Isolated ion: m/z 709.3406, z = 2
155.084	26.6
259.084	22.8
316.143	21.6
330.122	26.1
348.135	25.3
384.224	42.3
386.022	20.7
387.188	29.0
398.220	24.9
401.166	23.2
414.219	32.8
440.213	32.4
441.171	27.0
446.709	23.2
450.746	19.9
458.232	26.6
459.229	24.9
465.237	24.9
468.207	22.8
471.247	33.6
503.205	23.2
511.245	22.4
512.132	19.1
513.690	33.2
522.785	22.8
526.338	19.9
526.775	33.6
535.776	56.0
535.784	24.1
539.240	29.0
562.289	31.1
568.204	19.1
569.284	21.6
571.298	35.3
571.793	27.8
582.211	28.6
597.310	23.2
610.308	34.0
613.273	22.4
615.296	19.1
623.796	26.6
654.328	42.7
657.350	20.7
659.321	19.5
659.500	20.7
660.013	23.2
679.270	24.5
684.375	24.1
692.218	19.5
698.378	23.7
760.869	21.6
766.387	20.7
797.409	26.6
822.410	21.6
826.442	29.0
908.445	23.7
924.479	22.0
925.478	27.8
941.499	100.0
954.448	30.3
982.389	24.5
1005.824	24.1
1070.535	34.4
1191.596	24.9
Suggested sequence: ESVAAKNLQEAEE 0.65; alternatively anything else 0.35
Observed mass: 1416.667 Da
Peak labels:
155.084	26.6 unassigned
259.084	22.8 unassigned
316.143	21.6 unassigned
330.122	26.1 unassigned
348.135	25.3 y3
384.224	42.3 unassigned
386.022	20.7 unassigned
387.188	29.0 b4
398.220	24.9 b8-H2O^2
401.166	23.2 unassigned
414.219	32.8 unassigned
440.213	32.4 b5-H2O
441.171	27.0 unassigned
446.709	23.2 unassigned
450.746	19.9 unassigned
458.232	26.6 b5
459.229	24.9 unassigned
465.237	24.9 unassigned
468.207	22.8 unassigned
471.247	33.6 unassigned
503.205	23.2 unassigned
511.245	22.4 unassigned
512.132	19.1 unassigned
513.690	33.2 unassigned
522.785	22.8 unassigned
526.338	19.9 unassigned
526.775	33.6 b10-H2O^2
535.776	56.0 b10^2
535.784	24.1 unassigned
539.240	29.0 unassigned
562.289	31.1 b11-H2O^2
568.204	19.1 unassigned
569.284	21.6 b6-NH3
571.298	35.3 b11^2
571.793	27.8 unassigned
582.211	28.6 unassigned
597.310	23.2 unassigned
610.308	34.0 unassigned
613.273	22.4 unassigned
615.296	19.1 unassigned
623.796	26.6 unassigned
654.328	42.7 unassigned
657.350	20.7 unassigned
659.321	19.5 unassigned
659.500	20.7 unassigned
660.013	23.2 unassigned
679.270	24.5 unassigned
684.375	24.1 unassigned
692.218	19.5 unassigned
698.378	23.7 unassigned
760.869	21.6 unassigned
766.387	20.7 unassigned
797.409	26.6 unassigned
822.410	21.6 unassigned
826.442	29.0 unassigned
908.445	23.7 unassigned
924.479	22.0 b9-NH3
925.478	27.8 unassigned
941.499	100.0 b9
954.448	30.3 unassigned
982.389	24.5 unassigned
1005.824	24.1 unassigned
1070.535	34.4 b10
1191.596	24.9 unassigned

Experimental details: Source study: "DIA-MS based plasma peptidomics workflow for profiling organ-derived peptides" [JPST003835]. Sample: Mus musculus. Conditions of this sample: material: plasma; extract: endogenous peptide extract. Protease digestion: not performed. Acquired on timsTOF HT.